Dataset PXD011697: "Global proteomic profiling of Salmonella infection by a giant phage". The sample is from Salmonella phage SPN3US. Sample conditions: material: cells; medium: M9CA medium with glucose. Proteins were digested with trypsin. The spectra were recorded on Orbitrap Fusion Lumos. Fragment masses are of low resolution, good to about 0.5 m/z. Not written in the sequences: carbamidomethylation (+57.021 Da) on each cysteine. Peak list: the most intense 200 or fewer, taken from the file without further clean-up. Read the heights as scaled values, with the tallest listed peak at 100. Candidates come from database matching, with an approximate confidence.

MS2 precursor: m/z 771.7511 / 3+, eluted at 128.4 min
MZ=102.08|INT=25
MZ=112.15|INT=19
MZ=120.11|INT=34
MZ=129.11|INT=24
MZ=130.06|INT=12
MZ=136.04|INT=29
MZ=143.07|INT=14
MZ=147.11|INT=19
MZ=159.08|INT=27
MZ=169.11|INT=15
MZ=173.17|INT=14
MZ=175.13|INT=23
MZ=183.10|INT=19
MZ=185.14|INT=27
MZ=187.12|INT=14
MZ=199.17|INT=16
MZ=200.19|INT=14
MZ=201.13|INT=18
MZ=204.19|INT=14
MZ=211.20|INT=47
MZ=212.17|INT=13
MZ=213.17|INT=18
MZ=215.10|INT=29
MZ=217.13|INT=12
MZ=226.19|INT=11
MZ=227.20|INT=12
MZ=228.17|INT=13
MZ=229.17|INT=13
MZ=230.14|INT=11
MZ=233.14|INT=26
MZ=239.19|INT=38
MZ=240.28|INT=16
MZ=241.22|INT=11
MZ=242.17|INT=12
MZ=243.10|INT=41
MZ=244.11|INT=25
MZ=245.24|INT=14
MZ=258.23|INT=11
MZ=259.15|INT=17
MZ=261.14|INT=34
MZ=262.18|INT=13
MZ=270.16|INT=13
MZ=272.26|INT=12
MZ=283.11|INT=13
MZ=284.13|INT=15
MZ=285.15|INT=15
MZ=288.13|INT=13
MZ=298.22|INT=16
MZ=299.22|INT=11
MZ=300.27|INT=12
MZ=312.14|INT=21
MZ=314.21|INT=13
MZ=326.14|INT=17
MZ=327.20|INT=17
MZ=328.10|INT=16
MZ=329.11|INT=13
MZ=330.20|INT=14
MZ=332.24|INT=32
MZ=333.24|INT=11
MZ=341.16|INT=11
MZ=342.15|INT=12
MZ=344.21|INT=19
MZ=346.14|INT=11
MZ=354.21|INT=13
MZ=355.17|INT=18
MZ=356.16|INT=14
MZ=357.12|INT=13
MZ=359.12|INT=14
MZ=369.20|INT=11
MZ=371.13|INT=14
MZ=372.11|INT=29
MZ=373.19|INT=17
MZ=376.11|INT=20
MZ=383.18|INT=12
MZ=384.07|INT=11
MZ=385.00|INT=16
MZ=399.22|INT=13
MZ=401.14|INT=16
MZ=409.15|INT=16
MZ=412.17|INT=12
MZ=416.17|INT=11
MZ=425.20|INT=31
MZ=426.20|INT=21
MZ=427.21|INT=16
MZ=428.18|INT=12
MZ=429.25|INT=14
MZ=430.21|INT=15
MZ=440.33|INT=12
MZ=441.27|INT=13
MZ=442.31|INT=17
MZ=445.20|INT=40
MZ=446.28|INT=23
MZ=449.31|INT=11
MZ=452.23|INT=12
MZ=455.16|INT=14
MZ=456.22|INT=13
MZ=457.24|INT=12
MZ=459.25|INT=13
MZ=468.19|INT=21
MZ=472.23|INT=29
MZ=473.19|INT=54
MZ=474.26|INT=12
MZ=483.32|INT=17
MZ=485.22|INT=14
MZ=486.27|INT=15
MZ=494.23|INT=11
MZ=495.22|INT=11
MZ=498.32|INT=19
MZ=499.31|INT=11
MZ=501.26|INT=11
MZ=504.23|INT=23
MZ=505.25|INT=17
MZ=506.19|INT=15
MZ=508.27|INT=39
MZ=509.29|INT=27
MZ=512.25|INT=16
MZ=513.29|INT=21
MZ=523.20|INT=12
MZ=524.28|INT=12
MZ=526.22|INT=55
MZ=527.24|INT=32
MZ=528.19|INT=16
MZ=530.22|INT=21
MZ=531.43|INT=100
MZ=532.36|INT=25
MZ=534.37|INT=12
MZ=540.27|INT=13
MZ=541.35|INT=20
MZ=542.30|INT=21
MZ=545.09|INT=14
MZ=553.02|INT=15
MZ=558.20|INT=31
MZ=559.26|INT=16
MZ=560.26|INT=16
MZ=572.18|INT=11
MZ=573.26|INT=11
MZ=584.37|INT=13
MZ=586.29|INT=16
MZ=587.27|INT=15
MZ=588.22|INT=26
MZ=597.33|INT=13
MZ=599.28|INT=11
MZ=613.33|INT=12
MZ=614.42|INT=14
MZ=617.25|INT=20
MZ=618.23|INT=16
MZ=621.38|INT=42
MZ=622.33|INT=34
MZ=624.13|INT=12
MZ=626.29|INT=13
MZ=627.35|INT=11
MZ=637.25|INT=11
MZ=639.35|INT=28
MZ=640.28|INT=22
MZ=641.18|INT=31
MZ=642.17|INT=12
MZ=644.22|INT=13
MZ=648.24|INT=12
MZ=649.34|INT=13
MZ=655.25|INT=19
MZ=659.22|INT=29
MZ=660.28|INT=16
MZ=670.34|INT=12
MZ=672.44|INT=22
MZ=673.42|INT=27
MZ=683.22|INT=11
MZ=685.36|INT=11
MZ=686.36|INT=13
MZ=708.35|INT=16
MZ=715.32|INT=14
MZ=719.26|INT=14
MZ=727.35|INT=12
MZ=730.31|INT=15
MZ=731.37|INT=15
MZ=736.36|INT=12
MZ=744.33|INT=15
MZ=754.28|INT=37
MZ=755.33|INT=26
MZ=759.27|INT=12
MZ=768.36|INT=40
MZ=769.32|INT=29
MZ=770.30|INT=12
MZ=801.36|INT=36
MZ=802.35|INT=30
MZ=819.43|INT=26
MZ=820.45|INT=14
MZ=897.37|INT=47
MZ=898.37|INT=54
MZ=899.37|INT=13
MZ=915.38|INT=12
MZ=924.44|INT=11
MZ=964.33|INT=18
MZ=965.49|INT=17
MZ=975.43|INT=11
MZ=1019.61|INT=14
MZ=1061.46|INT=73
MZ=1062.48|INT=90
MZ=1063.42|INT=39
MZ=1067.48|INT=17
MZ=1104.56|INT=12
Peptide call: [Delta:H(2)C(2)]-VLWTLEELELPYDQILAGGK
Confidence: strong
Modifications: an acetaldehyde adduct on the N-terminus | Error: +0.5 ppm | Share of listed intensity explained: 19% | Bonds covered: 14 of 19 | Neutral mass: 2312.231 Da
Peaks accounted for: 147.11 y1, 261.14 y3, 332.24 y4, 445.20 y5, 558.20 y6, 686.36 y7, 801.36 y8, 1061.46 y10, 531.43 y10²⁺, 239.19 b2, 425.20 b3, 526.22 b4, 639.35 b5, 768.36 b6, 897.37 b7, 243.10 y3-H2O, 211.20 a2, 136.04 imm(Y), 159.08 imm(W)